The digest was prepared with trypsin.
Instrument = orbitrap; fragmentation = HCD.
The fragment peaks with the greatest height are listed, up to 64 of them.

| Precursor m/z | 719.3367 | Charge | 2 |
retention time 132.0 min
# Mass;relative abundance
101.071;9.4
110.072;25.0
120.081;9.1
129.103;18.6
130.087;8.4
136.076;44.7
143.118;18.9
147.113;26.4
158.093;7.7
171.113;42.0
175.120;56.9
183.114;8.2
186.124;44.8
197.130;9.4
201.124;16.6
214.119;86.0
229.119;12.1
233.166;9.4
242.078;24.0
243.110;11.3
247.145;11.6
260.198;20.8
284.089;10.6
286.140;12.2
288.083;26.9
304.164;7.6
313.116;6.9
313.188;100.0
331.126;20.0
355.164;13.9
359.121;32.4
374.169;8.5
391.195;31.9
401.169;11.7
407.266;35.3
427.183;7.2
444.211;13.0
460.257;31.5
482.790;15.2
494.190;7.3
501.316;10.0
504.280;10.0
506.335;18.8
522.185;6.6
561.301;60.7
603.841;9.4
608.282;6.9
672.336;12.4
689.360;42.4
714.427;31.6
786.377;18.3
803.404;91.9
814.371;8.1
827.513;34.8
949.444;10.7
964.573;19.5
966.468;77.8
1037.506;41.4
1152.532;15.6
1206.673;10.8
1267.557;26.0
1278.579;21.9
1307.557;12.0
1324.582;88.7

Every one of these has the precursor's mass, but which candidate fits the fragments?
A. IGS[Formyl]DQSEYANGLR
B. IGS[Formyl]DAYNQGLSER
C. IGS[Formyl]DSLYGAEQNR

B, i.e. IGS[Formyl]DAYNQGLSER. Matched b and y ions per candidate: 8 for A, 15 for B and 8 for C.

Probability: 90%
Peak labels: y(1) = 175.12; y(2) = 304.16; y(3) = 391.20; y(4) = 504.28; y(5) = 561.30; y(6) = 689.36; y(7) = 803.40; y(8) = 966.47; y(9) = 1037.51; y(10) = 1152.53; y(11) = 1267.56; y(12) = 1324.58; b(2) = 171.11; b(3) = 286.14; b(4) = 401.17; y(1)-17 = 158.09; y(3)-17 = 374.17; y(6)-17 = 672.34; y(7)-17 = 786.38; y(8)-17 = 949.44; y(12)-17 = 1307.56; a(2) = 143.12; int. LS-18 = 183.11; int. LS = 201.12; int. NQ = 243.11; int. GS[Formyl]D = 288.08; int. GS[Formyl]DA = 359.12; imm. Q = 101.07; imm. Y = 136.08